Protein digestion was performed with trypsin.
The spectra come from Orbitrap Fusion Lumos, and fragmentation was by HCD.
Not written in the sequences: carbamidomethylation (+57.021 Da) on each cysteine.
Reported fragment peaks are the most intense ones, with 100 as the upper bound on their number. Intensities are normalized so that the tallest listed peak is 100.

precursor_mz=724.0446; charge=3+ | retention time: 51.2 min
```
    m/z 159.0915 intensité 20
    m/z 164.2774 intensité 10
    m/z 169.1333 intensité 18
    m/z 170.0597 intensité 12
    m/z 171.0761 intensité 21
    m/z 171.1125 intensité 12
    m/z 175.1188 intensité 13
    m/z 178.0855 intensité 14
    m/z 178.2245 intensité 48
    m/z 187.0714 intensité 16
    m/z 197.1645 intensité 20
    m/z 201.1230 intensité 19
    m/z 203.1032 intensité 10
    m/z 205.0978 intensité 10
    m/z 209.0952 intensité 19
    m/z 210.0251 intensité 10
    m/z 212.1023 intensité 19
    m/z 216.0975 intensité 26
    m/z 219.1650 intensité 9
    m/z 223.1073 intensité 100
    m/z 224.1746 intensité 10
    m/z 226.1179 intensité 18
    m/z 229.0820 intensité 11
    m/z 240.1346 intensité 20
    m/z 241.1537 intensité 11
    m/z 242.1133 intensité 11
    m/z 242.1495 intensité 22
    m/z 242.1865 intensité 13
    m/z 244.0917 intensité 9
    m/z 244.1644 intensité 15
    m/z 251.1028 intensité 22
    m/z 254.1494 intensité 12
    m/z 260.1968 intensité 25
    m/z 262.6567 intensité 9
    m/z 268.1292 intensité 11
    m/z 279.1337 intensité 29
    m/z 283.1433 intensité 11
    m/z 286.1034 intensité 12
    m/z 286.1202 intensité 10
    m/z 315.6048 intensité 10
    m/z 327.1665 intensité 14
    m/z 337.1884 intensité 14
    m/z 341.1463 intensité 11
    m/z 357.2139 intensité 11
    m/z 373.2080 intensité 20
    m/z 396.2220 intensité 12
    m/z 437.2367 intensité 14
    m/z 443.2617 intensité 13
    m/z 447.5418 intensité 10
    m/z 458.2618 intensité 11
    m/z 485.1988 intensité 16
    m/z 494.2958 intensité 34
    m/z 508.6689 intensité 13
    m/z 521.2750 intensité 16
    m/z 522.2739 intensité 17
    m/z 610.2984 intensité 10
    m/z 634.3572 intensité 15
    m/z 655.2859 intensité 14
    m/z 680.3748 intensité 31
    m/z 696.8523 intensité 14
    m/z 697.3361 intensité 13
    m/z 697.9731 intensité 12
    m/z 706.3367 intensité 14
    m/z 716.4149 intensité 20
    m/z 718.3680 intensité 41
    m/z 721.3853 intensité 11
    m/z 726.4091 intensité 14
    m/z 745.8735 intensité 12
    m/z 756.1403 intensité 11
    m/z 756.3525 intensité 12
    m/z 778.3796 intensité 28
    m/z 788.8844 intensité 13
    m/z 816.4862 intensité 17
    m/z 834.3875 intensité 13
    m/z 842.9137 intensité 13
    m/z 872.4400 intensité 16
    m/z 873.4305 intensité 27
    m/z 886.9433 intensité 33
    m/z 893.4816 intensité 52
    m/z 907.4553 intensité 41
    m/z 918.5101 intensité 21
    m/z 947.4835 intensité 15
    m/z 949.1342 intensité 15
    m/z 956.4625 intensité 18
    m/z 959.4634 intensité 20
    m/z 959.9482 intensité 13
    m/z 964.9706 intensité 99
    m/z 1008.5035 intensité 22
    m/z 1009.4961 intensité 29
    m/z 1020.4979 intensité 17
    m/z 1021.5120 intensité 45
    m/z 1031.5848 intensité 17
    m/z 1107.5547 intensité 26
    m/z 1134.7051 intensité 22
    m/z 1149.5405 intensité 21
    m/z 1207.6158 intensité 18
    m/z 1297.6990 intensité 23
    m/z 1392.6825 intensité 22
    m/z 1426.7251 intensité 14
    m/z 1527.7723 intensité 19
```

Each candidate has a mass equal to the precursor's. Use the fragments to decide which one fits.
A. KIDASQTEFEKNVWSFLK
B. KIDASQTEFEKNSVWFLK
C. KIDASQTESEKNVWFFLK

A. The number of matched b and y ions is 16 for A, 13 for B and 10 for C.

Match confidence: 0.99
Annotated peaks: {"y2": 260.20, "y4": 494.30, "y5": 680.37, "y7": 893.48, "y10": 1297.70, "y11": 1426.73, "y12": 1527.77, "y15^2": 907.46, "y16^2": 964.97, "y17^2": 1021.51, "b2": 242.19, "b3": 357.21, "b8": 873.43, "b9": 1020.50, "b10": 1149.54, "b13^2": 745.87, "y16-17^2": 956.46, "b2-18": 224.17, "precursor-17^3": 718.37, "imm W": 159.09}